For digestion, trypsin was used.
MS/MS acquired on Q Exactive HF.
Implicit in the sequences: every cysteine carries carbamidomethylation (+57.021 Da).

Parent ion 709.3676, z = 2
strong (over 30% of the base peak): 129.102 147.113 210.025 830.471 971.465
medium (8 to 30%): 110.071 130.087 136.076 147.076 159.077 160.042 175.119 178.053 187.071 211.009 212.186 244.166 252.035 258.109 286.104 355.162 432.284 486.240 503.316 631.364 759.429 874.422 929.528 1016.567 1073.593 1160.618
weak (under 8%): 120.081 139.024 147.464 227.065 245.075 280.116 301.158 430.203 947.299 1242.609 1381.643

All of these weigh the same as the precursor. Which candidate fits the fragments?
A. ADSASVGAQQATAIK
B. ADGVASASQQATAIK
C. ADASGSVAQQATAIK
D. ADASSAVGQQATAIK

ADASGSVAQQATAIK, option C.

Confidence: 0.99
Fragment ions: 129.102 y1-H2O | 130.087 y1-NH3 | 147.113 y1 | 159.077 a2 | 187.071 b2 | 258.109 b3 | 432.284 y4 | 503.316 y5 | 759.429 y7 | 830.471 y8 | 929.528 y9 | 1016.567 y10 | 1073.593 y11 | 1160.618 y12